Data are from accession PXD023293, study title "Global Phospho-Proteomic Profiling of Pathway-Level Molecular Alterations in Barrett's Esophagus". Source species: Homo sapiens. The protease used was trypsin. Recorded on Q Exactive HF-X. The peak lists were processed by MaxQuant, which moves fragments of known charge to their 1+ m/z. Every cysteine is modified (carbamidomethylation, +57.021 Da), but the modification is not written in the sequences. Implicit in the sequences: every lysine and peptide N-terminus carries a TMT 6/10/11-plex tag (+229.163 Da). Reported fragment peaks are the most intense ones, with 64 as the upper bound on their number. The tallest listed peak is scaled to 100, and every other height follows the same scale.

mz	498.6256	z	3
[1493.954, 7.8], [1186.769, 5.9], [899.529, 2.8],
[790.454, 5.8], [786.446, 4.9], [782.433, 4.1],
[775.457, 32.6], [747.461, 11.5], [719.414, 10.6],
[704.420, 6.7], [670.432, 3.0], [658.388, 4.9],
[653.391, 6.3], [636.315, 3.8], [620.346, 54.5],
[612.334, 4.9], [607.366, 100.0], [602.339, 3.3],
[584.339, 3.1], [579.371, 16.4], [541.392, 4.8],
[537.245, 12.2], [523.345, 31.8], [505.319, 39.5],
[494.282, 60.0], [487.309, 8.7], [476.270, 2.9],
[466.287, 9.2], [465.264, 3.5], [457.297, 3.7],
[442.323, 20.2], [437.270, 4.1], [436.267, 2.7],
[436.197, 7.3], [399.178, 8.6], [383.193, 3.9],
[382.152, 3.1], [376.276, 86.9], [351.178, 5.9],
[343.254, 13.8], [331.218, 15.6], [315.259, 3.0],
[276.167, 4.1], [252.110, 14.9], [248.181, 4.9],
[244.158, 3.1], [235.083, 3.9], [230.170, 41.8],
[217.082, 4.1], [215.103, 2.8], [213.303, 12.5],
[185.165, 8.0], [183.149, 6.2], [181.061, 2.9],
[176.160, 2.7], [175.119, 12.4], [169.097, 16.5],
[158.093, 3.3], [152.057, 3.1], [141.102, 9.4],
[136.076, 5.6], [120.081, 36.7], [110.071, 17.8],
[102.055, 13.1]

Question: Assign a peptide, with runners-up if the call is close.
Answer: TYLPAVDEK [almost certain, 99%]

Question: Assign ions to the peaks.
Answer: 376.276 = y1; 505.319 = y2; 620.346 = y3; 719.414 = y4; 790.454 = y5; 331.218 = b1; 494.282 = b2; 607.366 = b3; 704.420 = b4; 775.457 = b5; 487.309 = y2-H2O; 244.158 = y2-H2O^2+; 602.339 = y3-H2O; 476.270 = b2-H2O; 466.287 = a2; 579.371 = a3; 747.461 = a5; 141.102 = int PA-CO; 169.097 = int PA; 215.103 = int VD; 383.193 = int PAVD; 102.055 = immonium E; 136.076 = immonium Y; 230.170 = intact tag

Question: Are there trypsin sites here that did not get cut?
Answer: None present.